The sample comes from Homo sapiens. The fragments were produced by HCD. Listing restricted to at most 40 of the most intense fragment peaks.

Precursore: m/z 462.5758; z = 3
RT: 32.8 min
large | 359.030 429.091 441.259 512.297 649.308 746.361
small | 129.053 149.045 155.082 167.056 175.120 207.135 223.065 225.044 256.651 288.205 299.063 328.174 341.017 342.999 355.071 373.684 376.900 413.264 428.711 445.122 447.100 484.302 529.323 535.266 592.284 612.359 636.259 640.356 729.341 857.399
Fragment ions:
y7: 746.361
b5: 512.297
b4: 441.259
y6: 649.308
b6: 640.356
y7²⁺: 373.684
a5: 484.302
a6: 612.359
a4: 413.264
y5: 592.284
y8-NH3: 857.399
b3: 328.174
y1: 175.120
y8-H2O²⁺: 428.711
b5²⁺: 256.651
int. PG: 155.082
y7-NH3: 729.341
y4: 535.266
Proposed peptide: RGNLAQPGGSSWR (prob. 99%)
Modifications: none | Elemental formula: C58H92N22O18 | Calculated monoisotopic mass: 1384.6960 Da | Intensity explained: 53% | Backbone bonds with an ion: 8 of 12 | Protein match: Zinc transporter ZIP11 (SLC39A11, Q8N1S5) | Position in protein: 180-192 | Taxon: Homo sapiens